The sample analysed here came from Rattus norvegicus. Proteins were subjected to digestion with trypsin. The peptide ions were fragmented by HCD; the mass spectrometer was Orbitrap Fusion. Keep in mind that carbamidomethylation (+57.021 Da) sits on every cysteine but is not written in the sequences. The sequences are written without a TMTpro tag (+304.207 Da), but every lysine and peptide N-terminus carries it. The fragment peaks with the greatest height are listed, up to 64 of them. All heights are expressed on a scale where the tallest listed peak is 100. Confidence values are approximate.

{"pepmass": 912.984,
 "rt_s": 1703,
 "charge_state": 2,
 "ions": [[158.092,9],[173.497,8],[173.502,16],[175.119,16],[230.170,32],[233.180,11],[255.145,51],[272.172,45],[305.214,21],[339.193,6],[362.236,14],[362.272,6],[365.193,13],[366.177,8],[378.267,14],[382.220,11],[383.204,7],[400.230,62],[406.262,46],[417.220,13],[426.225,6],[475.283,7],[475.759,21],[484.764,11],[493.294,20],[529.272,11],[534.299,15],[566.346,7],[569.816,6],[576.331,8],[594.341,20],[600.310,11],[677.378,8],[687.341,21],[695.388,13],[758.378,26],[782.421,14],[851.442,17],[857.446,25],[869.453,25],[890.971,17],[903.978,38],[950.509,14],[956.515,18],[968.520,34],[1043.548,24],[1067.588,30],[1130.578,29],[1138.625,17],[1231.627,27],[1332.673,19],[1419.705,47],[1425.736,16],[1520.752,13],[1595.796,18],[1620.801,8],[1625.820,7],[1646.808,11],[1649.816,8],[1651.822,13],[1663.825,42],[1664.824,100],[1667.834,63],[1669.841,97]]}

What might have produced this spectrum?
TSTTSSVVASAEQPR - 99%

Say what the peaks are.
y1	175.119
y2	272.172
y3	400.230
y4	529.272
y5	600.310
y6	687.341
y7	758.378
y8	857.446
y9	956.515
y10	1043.548
y11	1130.578
y12	1231.627
y13	1332.673
y14	1419.705
b1	406.262
b2	493.294
b3	594.341
b4	695.388
b5	782.421
b6	869.453
b7	968.520
b8	1067.588
b9	1138.625
b12	1425.736
y1-NH3	158.092
y2-NH3	255.145
y3-H2O	382.220
y3-NH3	383.204
b2-H2O	475.283
b3-H2O	576.331
b4-H2O	677.378
b6-H2O	851.442
b7-H2O	950.509
a1	378.267
a3	566.346
prec-H2O++	903.978
cleaved tag	305.214

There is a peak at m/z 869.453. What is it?
That's b6 at m/z 869.453, in other words the first 6 residues (TSTTSS), charge 1+.